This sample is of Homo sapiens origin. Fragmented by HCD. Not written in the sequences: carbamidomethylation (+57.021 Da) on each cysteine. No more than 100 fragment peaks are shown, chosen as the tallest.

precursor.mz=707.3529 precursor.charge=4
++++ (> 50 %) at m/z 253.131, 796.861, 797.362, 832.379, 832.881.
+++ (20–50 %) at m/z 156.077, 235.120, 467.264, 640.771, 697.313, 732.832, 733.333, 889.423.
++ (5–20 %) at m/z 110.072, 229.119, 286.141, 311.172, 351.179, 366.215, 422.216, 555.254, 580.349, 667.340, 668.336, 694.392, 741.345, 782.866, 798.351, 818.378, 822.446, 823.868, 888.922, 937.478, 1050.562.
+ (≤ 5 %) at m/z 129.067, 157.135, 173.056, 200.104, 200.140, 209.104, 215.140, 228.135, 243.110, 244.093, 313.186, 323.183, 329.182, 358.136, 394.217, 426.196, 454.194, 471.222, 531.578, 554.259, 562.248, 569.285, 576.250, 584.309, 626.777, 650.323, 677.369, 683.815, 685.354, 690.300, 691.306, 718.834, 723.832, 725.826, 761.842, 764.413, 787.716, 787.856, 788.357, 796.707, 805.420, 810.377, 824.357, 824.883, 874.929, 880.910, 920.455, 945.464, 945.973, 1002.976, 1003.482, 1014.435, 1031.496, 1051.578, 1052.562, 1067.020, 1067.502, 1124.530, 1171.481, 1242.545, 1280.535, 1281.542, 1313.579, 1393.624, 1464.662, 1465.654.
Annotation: y1 +H = 156.08, y2 +P = 253.13, y3 +L = 366.22, y4 +T = 467.26, y5 +I = 580.35, y6 +N = 694.39, y8 +GA = 822.45, y9 +D = 937.48, y10 +I = 1050.56, b4 = 351.18, b5 +A = 422.22, b6 +F = 569.29, b10 = 1014.44, b11 2+ +H = 576.25, b12 +E = 1280.54, b12 2+ = 640.77, b13 +L = 1393.62, b13 2+ = 697.31, b14 +A = 1464.66, b14 2+ = 732.83, b15 2+ +Q = 796.86, b15 3+ = 531.58, b16 2+ +A = 832.38, b16 3+ = 555.25, b17 2+ +I = 888.92, b18 2+ +I = 945.46, b19 2+ +D = 1002.98, b20 2+ +G = 1031.50, y2-H2O = 235.12, y6-NH3 = 677.37, y8-NH3 = 805.42, y9-NH3 = 920.46, b14-H2O 2+ = 723.83, b15-H2O 2+ = 787.86, b16-NH3 2+ = 823.87, a4 = 323.18, internal GA = 129.07, internal DG = 173.06, internal AQ = 200.10, internal NI-CO = 200.14, internal AH = 209.10, internal IT = 215.14, internal NI = 228.14, internal ID = 229.12, internal GAN = 243.11, internal DGA = 244.09, internal IDG = 286.14, internal NIT-H2O = 311.17, internal LAQ = 313.19, internal NIT = 329.18, internal DGAN = 358.14, imm H = 110.07, b14 2+ isotope = 733.33, b15-H2O 2+ isotope = 788.36, b15 2+ isotope = 797.36, b16 2+ isotope = 832.88, b17 2+ isotope = 889.42, b18 2+ isotope = 945.97, b19 2+ isotope = 1003.48, b14 isotope = 1465.65
Possible identities:
#1 AAAHAFESNDHELAQAIIDGANITLPH: 99%
PTMs: none
Cleavages seen: 20 of 26
Stretches of unproven order: A1-H4, E7-D10